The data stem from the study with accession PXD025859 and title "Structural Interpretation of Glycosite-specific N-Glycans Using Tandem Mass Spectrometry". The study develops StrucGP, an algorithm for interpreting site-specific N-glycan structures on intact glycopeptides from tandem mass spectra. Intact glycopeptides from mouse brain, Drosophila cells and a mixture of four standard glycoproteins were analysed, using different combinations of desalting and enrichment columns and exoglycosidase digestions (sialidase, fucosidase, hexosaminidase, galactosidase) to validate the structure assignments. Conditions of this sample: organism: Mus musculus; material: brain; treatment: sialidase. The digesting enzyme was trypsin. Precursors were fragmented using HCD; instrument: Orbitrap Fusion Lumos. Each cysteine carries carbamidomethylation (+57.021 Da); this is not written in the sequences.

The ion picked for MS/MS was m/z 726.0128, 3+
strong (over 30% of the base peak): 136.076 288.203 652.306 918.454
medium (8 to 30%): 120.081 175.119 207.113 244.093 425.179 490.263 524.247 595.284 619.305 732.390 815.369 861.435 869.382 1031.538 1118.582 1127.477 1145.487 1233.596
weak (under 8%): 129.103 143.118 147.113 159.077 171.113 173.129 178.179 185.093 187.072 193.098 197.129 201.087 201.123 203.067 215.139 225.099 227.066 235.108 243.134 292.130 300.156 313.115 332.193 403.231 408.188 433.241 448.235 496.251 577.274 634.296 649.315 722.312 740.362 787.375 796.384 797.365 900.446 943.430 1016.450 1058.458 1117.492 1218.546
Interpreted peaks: y1 (175.119), y2 (288.203), y3 (403.231), y4 (490.263), y5 (619.305), y6 (732.390), y7 (861.435), y8 (918.454), y9 (1031.538), y11 (1233.596), b2 (225.099), b4 (425.179), b5 (524.247), b6 (595.284), b7 (652.306), b8 (815.369), b8²⁺ (408.188), b9 (943.430), b10 (1058.458), b11 (1145.487), y8-H2O (900.446), b6-H2O (577.274), b7-H2O (634.296), b8-H2O (797.365), b11-H2O (1127.477), a5 (496.251), a8 (787.375), a11 (1117.492), int VA-CO (143.118), int SA (159.077), int VA (171.113), int SI-CO (173.129), int GQ(+0.98) (187.072), int AE (201.087), int SI (201.123), int DS (203.067), int Q(+0.98)L-CO (215.139), int Q(+0.98)L (243.134), int QD (244.093), int YQ (292.130), int AEV (300.156), imm. Y (136.076)
Putative peptide: HSAEVAGYQDSIGQ(+0.98)LESDLR
Confidence: 99%
Mods: deamidation on Q14 | Theoretical neutral mass: 2175.0080 Da | Error: +3.9 ppm | Share of listed intensity explained: 81% | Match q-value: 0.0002 | Precursor neutral mass: 2175.017 Da | Order not fixed by the main ion series: H1-S2, A3-E4